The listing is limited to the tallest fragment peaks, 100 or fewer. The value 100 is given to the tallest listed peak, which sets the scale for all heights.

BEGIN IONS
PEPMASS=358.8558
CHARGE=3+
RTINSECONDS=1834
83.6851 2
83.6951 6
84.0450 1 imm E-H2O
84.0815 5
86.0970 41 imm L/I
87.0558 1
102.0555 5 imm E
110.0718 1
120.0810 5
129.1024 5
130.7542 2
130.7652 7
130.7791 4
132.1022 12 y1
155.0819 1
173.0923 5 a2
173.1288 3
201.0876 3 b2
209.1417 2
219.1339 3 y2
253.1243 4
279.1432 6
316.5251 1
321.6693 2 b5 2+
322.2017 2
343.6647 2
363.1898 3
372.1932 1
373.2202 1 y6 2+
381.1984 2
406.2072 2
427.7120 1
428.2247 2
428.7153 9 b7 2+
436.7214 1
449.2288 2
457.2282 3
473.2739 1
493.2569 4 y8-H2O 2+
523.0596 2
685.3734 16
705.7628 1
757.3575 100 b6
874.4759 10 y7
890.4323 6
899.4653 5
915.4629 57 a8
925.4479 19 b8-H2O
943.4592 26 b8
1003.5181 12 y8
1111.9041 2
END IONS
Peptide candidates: {"AEERRDVSL": "99%"}
Chemical formula: C43H75N15O17 | Monoisotopic mass: 1073.5465 Da | Precursor error: -0.9 ppm | Intensity explained: 74% | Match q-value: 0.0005 | Source protein: DNA mismatch repair protein Msh6 (MSH6, P52701) | Organism: Homo sapiens | Measured neutral mass: 1073.546 Da | Order not fixed by the main ion series: none

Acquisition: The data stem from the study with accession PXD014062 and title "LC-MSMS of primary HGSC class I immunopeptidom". Species of origin: Homo sapiens. Sample details: material: ovarian tumor tissue; clinical group: high-grade serous ovarian carcinoma; extract: MHC class I immunoprecipitated peptides (W6/32). Data were acquired on peptides that had not been treated with a protease. These spectra were measured on Q Exactive HF.